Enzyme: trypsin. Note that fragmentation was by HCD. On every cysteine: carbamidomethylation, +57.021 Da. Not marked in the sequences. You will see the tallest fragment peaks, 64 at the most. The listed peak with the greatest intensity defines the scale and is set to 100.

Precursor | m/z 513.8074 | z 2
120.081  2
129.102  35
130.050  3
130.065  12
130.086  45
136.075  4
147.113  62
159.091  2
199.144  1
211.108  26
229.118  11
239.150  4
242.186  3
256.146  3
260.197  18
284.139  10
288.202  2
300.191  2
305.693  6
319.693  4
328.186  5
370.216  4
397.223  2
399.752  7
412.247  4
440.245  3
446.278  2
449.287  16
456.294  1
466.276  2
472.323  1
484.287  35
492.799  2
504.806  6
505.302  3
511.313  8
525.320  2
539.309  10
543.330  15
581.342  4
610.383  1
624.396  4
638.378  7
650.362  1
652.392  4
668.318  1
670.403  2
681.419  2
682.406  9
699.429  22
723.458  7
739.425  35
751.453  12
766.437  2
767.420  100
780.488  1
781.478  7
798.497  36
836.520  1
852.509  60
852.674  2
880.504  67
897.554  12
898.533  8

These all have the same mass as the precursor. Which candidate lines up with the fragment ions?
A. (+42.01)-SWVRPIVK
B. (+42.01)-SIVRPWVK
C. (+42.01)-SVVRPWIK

(+42.01)-SVVRPWIK, labeled C. Ion types: b and y; matched: 5 for A, 5 for B and 15 for C.

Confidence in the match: 0.99
Identified fragments: y1 at 147.113 | y2 at 260.197 | y3 at 446.278 | y4 at 543.330 | y5 at 699.429 | y6 at 798.497 | y6²⁺ at 399.752 | y7²⁺ at 449.287 | b1 at 130.050 | b2 at 229.118 | b3 at 328.186 | b4 at 484.287 | b5 at 581.342 | b6 at 767.420 | b7 at 880.504 | y1-H2O at 129.102 | y1-NH3 at 130.086 | y2-H2O at 242.186 | y4-H2O at 525.320 | y5-NH3 at 682.406 | y6-NH3 at 781.478 | b2-H2O at 211.108 | b4-H2O at 466.276 | a3 at 300.191 | a4 at 456.294 | a6 at 739.425 | a7 at 852.509 | precursor-H2O²⁺ at 504.806 | int VV at 199.144 | int PW-CO at 256.146 | int PW at 284.139 | int PWI at 397.223 | int VRPW at 539.309 | imm W at 159.091